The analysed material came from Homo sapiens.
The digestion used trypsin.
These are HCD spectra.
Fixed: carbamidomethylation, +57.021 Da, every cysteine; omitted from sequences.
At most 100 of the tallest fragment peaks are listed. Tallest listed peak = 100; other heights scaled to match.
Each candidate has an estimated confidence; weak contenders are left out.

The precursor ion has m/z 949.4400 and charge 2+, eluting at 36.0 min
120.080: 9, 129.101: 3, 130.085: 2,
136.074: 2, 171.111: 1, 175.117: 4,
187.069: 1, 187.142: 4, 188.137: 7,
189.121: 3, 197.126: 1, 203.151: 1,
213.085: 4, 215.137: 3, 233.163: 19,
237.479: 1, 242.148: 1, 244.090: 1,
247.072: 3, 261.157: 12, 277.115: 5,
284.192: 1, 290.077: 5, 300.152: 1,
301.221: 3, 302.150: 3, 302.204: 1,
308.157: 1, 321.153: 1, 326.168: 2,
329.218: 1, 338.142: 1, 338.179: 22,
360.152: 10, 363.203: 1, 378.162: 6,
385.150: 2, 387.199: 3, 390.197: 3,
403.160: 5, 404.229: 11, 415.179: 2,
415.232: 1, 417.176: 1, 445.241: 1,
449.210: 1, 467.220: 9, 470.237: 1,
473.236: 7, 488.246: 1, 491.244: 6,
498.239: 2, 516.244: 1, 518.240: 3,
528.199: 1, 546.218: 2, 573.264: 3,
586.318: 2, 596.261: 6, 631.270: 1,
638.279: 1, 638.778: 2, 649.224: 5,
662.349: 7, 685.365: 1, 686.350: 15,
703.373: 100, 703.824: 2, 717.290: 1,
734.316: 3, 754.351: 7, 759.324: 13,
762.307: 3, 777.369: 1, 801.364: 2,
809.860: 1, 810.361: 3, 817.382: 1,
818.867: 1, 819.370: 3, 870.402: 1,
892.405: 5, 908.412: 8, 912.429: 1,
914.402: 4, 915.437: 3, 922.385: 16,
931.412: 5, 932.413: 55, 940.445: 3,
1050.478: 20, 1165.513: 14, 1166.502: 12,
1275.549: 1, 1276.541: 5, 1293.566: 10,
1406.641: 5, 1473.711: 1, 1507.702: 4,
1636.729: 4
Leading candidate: IFETLQDKYYEEYR picked at isotope +1 [probable, 90%]
Formula: C88H125N19O28
Organism: Homo sapiens
Peak identities:
338.179  y2
1050.478  y7
233.163  a2
922.385  y6
1165.513  y8
759.324  y5
261.157  b2
360.152  int FET-H2O
1293.566  y9
120.080  immonium F
467.220  y3
473.236  b4-H2O
754.351  y11(2+)
491.244  b4
596.261  y4
378.162  int FET
1406.641  y10
892.405  y13(2+)
1276.541  y9-NH3
1507.702  y11
1636.729  y12
175.117  y1
810.361  y12-NH3(2+)
390.197  b3
819.370  y12(2+) isotope
638.778  y9-NH3(2+)
586.318  b5-H2O
703.824  y10(2+)
136.074  immonium Y
321.153  y2-NH3
809.860  y12-H2O(2+)
638.279  y9-H2O(2+)
1275.549  y9-H2O
818.867  y12(2+)
449.210  y3-H2O